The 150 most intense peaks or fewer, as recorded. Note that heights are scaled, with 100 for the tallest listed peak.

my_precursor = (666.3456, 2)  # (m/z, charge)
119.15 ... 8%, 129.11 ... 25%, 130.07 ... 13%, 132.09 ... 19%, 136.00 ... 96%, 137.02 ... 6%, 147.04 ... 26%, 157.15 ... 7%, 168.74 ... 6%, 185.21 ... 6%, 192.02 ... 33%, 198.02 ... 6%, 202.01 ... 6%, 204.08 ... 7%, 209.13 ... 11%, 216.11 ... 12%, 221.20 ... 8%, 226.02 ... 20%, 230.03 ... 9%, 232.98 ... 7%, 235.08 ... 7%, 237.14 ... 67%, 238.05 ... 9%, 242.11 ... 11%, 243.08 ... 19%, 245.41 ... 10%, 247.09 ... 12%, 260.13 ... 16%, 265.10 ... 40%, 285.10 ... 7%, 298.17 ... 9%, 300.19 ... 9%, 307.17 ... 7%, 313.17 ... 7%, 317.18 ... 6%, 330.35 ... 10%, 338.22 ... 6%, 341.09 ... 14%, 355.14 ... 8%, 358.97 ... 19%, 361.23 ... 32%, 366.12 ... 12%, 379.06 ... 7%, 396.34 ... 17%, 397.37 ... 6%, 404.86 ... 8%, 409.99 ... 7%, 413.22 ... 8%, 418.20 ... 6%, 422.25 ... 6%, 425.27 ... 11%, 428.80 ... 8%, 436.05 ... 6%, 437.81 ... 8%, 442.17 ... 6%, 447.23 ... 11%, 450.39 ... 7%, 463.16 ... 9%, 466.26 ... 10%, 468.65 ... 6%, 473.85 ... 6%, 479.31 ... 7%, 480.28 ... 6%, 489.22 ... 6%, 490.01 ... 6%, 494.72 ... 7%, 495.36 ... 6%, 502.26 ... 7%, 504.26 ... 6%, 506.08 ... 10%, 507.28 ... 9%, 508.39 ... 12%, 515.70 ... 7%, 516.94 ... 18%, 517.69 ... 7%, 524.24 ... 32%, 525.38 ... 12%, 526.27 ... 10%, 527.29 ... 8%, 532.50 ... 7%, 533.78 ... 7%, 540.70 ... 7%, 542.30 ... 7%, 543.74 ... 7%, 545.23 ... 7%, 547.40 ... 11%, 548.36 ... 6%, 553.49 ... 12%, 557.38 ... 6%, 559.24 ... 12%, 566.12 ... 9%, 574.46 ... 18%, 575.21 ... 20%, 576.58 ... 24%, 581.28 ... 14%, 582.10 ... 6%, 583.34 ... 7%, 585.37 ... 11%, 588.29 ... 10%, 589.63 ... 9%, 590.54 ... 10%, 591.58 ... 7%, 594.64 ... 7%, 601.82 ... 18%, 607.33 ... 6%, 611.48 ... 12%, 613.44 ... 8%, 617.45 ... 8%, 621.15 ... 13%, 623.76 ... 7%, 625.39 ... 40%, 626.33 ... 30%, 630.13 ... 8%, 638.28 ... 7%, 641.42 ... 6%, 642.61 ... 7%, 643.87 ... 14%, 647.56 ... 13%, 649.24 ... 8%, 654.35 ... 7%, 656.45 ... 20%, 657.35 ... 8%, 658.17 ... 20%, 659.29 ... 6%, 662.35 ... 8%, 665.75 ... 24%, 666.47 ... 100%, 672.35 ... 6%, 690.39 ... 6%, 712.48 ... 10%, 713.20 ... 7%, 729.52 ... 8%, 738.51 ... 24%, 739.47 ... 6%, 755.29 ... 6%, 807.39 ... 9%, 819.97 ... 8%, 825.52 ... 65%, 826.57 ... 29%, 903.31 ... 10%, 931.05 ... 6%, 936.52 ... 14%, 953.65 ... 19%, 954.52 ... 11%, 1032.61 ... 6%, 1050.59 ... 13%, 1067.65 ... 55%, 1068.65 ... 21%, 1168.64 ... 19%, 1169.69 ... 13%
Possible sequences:
1) YTNQSITYTLK (confidence 0.99)
Monoisotopic mass: 1330.6769 Da
Cleavages seen: 10 of 10
From protein: cellulase (Ccel_0649, B8I7A6)
Stretches of unproven order: none
Peak labels:
  129.11 y1-H2O
  147.04 y1
  237.14 a2
  247.09 b2-H2O
  260.13 y2
  265.10 b2
  313.17 y5++
  361.23 y3
  413.22 y7++
  479.31 a4
  489.22 b4-H2O
  524.24 y4
  525.38 y4 iso1
  607.33 y5-H2O
  625.39 y5
  690.39 b6-NH3
  738.51 y6
  739.47 y6 iso1
  825.52 y7
  826.57 y7 iso1
  936.52 y8-NH3
  953.65 y8
  954.52 y8 iso1
  1050.59 y9-NH3
  1067.65 y9
  1068.65 y9 iso1
  1168.64 y10
  1169.69 y10 iso1

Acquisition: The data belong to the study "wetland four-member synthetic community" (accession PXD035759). Sample details: organism: Ruminiclostridium cellulolyticum + Desulfovibrio vulgaris + Methanospirillum hungatei + Methanosaeta concilii; strain: H10 + Hildenborough + JF-1 + GP6; material: cells (quad-culture cell pellet); medium: modified VM medium with 10 g/L cellulose. Proteolytic enzyme: trypsin. The measurements used LTQ Orbitrap Elite as the mass spectrometer and HCD for fragmentation. Fragments were measured at unit resolution, so match them within 0.5 m/z.